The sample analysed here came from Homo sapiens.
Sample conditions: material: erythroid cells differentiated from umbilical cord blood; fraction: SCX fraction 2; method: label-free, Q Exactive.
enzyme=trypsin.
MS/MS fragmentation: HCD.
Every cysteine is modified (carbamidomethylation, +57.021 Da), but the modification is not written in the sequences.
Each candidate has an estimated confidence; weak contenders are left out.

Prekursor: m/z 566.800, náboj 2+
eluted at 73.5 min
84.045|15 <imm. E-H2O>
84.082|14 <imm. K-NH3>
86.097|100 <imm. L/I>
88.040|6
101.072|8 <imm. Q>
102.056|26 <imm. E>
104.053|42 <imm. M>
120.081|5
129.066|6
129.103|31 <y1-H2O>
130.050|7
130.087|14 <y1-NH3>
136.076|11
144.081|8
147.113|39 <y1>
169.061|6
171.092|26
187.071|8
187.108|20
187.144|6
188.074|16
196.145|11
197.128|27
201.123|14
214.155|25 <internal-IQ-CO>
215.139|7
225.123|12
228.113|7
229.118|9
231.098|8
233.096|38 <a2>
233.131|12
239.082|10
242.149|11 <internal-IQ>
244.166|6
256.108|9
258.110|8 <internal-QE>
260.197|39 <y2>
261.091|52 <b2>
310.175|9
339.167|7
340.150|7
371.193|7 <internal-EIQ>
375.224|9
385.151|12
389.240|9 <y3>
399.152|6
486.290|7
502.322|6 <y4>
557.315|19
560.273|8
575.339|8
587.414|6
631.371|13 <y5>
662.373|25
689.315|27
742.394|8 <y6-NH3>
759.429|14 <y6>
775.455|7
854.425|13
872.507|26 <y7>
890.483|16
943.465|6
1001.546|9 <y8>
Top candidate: MEIQEIQ[+0.9840]LK, 0.50; MELQEIQ[+0.9840]LK, 0.50
The sequence fits with Ile and with Leu.